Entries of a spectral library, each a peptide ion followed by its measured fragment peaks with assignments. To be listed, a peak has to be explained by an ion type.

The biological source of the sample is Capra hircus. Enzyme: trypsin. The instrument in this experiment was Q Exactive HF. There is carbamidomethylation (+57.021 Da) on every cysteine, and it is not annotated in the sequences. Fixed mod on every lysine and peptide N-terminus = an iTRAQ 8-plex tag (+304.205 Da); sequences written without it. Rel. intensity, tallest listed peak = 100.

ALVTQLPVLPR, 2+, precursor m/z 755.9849
112.087	5.9 <immonium R-NH3>;
169.134	9.6 <internal PV-CO>;
175.118	10.2 <y1>;
197.129	16.4 <internal PV>;
230.114	11.1 <internal TQ>;
255.145	42.8 <y2-NH3>;
272.172	29.2 <y2>;
305.210	12.9 <tag ion>;
310.214	17.1 <internal LPV>;
343.197	6.5 <internal TQL>;
348.252	8.7 <a1>;
368.230	16.0 <y3-NH3>;
376.246	100.0 <b1>;
385.255	10.6 <y3>;
461.338	13.2 <a2>;
489.329	42.6 <b2>;
560.407	7.8 <a3>;
564.348	8.4 <y5-NH3>;
581.377	48.8 <y5>;
588.399	26.3 <b3>;
671.432	7.9 <b4-H2O>;
689.441	6.7 <b4>;
694.462	17.9 <y6>;
799.494	4.3 <b5-H2O>;
817.506	25.3 <b5>;
822.521	15.4 <y7>;
923.568	53.7 <y8>;
930.595	18.7 <b6>;
1022.637	42.5 <y9>;
1135.723	57.7 <y10>
Assignment confidence: confident, 99%

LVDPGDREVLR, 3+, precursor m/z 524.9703
102.055	2.1 <immonium E>;
112.087	5.5 <immonium R-NH3>;
127.087	3.6 <internal PG-CO>;
155.082	3.3 <internal PG>;
158.092	5.2 <y1-NH3>;
175.119	39.1 <y1>;
270.110	2.7 <internal DPG>;
271.178	4.4 <y2-NH3>;
288.203	2.8 <y2>;
336.711	14.6 <y5 2+>;
387.271	3.9 <y3>;
390.299	4.4 <a1>;
394.224	2.2 <y6 2+>;
418.292	24.4 <b1>;
422.735	3.2 <y7 2+>;
462.257	2.3 <y8-H2O 2+>;
462.749	21.8 <y8-NH3 2+>;
471.262	100.0 <y8 2+>;
498.305	2.5 <y4-H2O>;
516.310	5.0 <y4>;
517.363	6.2 <b2>;
555.253	4.6 <internal PGDRE>;
632.389	16.8 <b3>;
655.384	2.7 <y5-NH3>;
770.419	3.4 <y6-NH3>;
827.438	16.9 <y7-NH3>;
924.487	4.4 <y8-NH3>
Assignment confidence: confident, 99%